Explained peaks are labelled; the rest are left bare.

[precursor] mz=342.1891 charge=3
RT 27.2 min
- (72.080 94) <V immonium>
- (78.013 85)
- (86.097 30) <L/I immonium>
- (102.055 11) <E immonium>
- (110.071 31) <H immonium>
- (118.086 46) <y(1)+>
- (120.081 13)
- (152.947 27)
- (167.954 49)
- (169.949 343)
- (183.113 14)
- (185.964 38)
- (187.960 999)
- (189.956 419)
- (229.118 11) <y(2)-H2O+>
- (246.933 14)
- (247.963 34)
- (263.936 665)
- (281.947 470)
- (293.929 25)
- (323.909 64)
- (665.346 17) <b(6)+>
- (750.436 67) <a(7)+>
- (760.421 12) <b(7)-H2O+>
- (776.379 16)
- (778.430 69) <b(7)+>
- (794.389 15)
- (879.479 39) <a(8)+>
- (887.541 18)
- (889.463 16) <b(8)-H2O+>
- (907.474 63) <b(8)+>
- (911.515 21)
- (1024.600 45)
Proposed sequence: RAKDHGLEV (confidence 90%)
Modified residues: none | Elemental formula: C43H73N15O14 | Monoisotopic mass: 1023.5461 Da | Explained intensity: 13% | Bonds covered: 3 of 8 | From protein: U8 snoRNA-decapping enzyme (NUDT16, Q96DE0) | Position in protein: 129-137 | Residues the ladder does not order: R1-G6

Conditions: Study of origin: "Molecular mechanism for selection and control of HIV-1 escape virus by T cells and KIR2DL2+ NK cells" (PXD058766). Species in the dataset: Homo sapiens and Human immunodeficiency virus 1. Keep in mind that nobody digested this sample with a protease before measuring it. Instrument of acquisition: Q Exactive HF.